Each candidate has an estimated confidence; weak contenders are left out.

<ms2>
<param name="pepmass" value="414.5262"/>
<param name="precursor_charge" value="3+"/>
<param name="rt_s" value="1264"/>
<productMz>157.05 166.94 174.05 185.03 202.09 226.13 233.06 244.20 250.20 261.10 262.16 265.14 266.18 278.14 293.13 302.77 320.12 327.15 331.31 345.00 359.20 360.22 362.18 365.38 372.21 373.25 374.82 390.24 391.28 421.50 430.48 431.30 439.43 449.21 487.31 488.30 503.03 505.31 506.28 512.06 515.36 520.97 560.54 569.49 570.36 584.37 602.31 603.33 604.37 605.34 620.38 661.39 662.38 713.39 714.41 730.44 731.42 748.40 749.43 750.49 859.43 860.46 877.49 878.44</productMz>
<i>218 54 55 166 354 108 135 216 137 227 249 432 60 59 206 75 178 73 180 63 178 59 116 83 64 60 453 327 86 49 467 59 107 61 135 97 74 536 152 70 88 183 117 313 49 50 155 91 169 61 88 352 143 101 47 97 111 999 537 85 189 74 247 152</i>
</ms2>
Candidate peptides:
* SNYESGVDKDK, almost certain
Modifications: none | Monoisotopic mass: 1240.5572 Da | Matched intensity: 56% | Precursor neutral mass: 1240.557 Da | Residues whose order the peaks leave open: S1-N2, D10-K11
Peak assignments: 748.40: y7 | 749.43: y7 13C | 505.31: y4 | 374.82: y7^2 | 202.09: b2 | 661.39: y6 | 390.24: y3 | 262.16: y2 | 877.49: y8 | 859.43: y8-H2O | 520.97: y9^2 | 331.31: y6^2 | 320.12: b6^2 | 604.37: y5 | 878.44: y8 13C | 506.28: y4 13C | 662.38: y6 13C | 487.31: y4-H2O | 731.42: y7-NH3 | 439.43: y8^2 | 730.44: y7-H2O | 391.28: y3 13C | 302.77: y5^2 | 372.21: y3-H2O | 605.34: y5 13C | 174.05: a2

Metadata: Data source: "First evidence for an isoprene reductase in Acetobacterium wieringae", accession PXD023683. Experimental condition: organism: enrichment culture (Acetobacterium wieringae and Comamonas sp.); material: cells; medium: H2/bicarbonate minimal medium; treatment: isoprene; time: 10 days. The proteins were cleaved with trypsin. Acquired on Orbitrap Fusion Lumos with HCD. Fragment m/z values are accurate only to about 0.5.